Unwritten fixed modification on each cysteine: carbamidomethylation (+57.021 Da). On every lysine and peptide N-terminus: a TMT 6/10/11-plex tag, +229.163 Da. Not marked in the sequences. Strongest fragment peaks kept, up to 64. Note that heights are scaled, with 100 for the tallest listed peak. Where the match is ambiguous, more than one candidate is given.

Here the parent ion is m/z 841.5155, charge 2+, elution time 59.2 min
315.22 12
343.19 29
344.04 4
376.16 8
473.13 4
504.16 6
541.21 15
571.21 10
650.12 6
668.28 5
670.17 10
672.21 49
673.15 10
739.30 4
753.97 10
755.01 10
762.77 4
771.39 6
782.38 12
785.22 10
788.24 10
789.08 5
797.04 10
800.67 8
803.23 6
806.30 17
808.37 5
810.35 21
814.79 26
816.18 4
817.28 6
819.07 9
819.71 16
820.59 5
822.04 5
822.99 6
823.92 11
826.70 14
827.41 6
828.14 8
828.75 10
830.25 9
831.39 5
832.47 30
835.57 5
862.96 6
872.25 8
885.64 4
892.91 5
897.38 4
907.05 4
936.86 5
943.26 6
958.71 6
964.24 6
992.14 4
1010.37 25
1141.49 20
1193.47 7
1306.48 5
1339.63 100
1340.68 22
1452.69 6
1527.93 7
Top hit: LPTPTASLPAQK - high
PTMs: only the fixed ones; Error: -0.9 ppm; Order taken from the database: P2-T3, P4-T5, P9-A10
Fragment annotation:
- a1, 315.22
- b1, 343.19
- y1, 376.16
- y2, 504.16
- b3, 541.21
- y9++, 571.21
- y11++, 670.17
- y4, 672.21
- y4 isotope, 673.15
- b5, 739.30
- a6, 782.38
- y5, 785.22
- b6, 810.35
- precursor-H2O++, 832.47
- y6, 872.25
- b7, 897.38
- b8, 1010.37
- y9, 1141.49
- b11, 1306.48
- y11, 1339.63
- y11 isotope, 1340.68

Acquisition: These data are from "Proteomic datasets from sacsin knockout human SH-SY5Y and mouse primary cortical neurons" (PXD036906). Sample from Mus musculus. Proteolytic enzyme: trypsin. Acquired with CID fragmentation. Expect fragment mass errors of up to 0.5 m/z.